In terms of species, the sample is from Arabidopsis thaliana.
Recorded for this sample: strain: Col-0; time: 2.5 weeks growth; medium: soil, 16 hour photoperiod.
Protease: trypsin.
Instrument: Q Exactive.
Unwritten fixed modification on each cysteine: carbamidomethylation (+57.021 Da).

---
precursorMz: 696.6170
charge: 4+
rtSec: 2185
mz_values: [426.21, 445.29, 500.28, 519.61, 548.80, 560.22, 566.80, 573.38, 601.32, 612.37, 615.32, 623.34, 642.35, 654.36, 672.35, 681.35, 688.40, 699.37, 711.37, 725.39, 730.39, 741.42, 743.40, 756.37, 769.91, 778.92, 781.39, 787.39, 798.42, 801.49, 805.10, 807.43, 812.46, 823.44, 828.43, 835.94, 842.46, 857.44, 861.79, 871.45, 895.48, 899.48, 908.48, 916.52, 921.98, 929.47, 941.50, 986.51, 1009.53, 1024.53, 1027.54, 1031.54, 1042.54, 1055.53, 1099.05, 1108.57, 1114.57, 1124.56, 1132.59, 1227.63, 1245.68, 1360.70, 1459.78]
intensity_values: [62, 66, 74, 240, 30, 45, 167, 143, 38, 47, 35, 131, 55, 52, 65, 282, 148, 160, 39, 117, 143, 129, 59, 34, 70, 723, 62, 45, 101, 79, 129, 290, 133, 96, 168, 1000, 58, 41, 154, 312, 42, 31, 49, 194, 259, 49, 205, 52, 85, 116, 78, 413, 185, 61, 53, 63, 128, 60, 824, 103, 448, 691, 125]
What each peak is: {"y14+++": 519.61, "y10++": 566.80, "y5": 573.38, "y11++": 623.34, "b7-H2O": 681.35, "y6": 688.40, "b7": 699.37, "y13++": 730.39, "y14-H2O++": 769.91, "y14++": 778.92, "y22+++": 781.39, "y15-H2O++": 798.42, "y7": 801.49, "y23+++": 805.10, "y15++": 807.43, "b8": 812.46, "y16++": 835.94, "y25+++": 861.79, "y17++": 871.45, "y8-NH3": 899.48, "y8": 916.52, "y18++": 921.98, "b9": 941.50, "y19++": 986.51, "b10-H2O": 1024.53, "y9": 1031.54, "b10": 1042.54, "y21-NH3++": 1099.05, "y10-H2O": 1114.57, "y10": 1132.59, "b13": 1227.63, "y11": 1245.68, "y12": 1360.70, "y13": 1459.78}
Matches: {"AEVAAKELETAGGPVDLTDDLDKLQGK": "99%"}
Modified residues: none; Molecular formula: C119H199N31O45; Bonds covered: 19 of 26